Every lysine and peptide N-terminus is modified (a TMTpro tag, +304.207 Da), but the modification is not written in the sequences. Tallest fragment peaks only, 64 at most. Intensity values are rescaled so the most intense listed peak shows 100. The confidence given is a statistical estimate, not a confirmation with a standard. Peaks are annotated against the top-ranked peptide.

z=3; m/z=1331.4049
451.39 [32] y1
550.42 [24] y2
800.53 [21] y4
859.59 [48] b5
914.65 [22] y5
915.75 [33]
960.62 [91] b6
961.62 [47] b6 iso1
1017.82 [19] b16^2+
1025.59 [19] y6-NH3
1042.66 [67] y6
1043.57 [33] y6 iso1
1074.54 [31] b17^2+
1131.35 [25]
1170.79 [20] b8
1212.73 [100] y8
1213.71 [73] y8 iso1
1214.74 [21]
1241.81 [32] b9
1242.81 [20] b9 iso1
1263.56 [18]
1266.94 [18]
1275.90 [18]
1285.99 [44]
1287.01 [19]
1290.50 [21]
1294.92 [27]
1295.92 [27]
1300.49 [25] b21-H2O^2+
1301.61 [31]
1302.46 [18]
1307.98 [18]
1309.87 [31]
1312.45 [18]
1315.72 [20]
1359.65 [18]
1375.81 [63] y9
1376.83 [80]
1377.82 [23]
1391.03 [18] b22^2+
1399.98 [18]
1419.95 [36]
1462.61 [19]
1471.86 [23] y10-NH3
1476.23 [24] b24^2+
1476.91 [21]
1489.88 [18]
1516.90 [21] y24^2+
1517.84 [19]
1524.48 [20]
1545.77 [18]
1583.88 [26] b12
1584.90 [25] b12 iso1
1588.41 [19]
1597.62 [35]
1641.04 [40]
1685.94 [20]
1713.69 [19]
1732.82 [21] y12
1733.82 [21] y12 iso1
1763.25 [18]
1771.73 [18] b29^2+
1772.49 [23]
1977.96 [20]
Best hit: NVDLLTPLATQLTYEGLIDEIYGIQNSYVK [0.90]
Calculated mass: 3991.1691 Da; Mass error: +6.0 ppm; Share of listed intensity explained: 52%; Bonds covered: 15 of 29; Stretches of unproven order: N1-L5, P7-L8, T10-L12, T13-G16, D19-I21, G23-I24, S27-Y28

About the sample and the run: The specimen is from Homo sapiens. The digesting enzyme was trypsin. Instrument = Orbitrap Fusion Lumos; fragmentation = CID. The fragment scans are low resolution (about ±0.5 m/z).